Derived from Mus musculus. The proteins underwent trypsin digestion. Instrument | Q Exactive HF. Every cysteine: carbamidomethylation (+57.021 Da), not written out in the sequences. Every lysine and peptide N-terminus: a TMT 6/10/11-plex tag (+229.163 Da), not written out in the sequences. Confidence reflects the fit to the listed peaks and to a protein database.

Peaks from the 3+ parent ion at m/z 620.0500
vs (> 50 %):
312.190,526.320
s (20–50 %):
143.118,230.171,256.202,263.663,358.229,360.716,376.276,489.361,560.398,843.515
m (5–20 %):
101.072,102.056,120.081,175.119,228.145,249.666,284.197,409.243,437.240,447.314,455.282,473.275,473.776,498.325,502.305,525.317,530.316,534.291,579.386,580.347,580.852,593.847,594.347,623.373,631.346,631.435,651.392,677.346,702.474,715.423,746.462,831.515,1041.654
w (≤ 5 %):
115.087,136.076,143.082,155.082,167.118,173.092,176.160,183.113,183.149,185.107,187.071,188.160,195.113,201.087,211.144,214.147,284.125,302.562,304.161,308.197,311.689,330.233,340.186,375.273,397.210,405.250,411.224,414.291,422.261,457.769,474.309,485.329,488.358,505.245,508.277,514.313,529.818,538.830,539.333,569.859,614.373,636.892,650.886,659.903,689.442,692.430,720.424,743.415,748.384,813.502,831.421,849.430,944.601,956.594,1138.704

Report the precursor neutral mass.
Neutral mass: 1857.128 Da; formula: (m/z − 1.00728) × 3.

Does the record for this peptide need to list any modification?
None.

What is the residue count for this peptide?
It contains 14 residues.

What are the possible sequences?
QPAPPPPLEAAALK - confident

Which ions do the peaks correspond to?
526.320 -> b3, 376.276 -> y1, 358.229 -> b1, 560.398 -> y3, 230.171 -> whole tag, 489.361 -> y2, 631.435 -> y4, 437.240 -> internal PPLE, 702.474 -> y5, 498.325 -> a3, 623.373 -> b4, 831.515 -> y6, 101.072 -> imm Q, 102.056 -> imm E, 455.282 -> b2, 1041.654 -> y8, 631.346 -> internal PPPPLE, 534.291 -> internal PPPLE, 502.305 -> internal PPPPL, 569.859 -> y9^2, 340.186 -> internal PLE, 405.250 -> internal PPPL, 720.424 -> b5, 508.277 -> internal PPLEA, 330.233 -> a1, 308.197 -> internal PPL, 614.373 -> precursor-17^3, 944.601 -> y7, 411.224 -> internal PLEA, 692.430 -> a5, 1138.704 -> y9, 813.502 -> y6-18

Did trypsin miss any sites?
None present.

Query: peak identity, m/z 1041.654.
m/z: 1041.654 | Ion: y8 | Description: the last 8 residues (PLEAAALK), charge 1+

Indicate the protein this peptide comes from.
Kinectin (Ktn1, Q61595), residues 151 to 164.